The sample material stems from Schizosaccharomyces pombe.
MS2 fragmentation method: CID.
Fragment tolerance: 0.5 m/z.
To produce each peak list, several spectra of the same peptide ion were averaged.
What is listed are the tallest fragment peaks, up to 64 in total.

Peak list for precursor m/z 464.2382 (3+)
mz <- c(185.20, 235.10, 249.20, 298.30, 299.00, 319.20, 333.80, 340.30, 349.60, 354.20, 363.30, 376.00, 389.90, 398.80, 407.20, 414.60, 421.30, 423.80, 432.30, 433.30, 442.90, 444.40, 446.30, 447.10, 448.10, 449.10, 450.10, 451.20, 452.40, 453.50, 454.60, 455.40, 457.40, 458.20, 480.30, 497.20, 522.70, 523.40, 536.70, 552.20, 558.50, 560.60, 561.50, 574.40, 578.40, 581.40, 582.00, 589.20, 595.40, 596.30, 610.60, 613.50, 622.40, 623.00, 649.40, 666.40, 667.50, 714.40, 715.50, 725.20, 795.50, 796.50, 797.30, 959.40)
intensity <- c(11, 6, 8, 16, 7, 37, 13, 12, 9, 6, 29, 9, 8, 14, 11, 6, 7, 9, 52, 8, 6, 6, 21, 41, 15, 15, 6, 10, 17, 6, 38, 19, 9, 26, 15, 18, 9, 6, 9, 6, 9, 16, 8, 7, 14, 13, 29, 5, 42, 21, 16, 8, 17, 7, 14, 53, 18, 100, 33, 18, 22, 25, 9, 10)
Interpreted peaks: b4(2+) = 249.20 | y5(2+) = 298.30 | y3 = 319.20 | y6(2+) = 333.80 | b6(2+) = 363.30 | y4 = 432.30 | y4+i = 433.30 | b8(2+) = 480.30 | b4 = 497.20 | b9(2+) = 536.70 | y5 = 595.40 | y11-H2O(2+) = 613.50 | y11(2+) = 622.40 | b11(2+) = 623.00 | y6-NH3 = 649.40 | y6 = 666.40 | y6+i = 667.50 | y7 = 795.50 | b7 = 796.50 | b8 = 959.40
Shortlist:
1. FPHDVEAYLATK 0.99
Modified residues: none
Source protein: tRNA-dihydrouridine(47) synthase [NAD(P)(+)] (dus3, Q9UTH9)
Protein positions: 65-76
Protein's organism: Schizosaccharomyces pombe
Residues the ladder does not order: P2-D4, A10-T11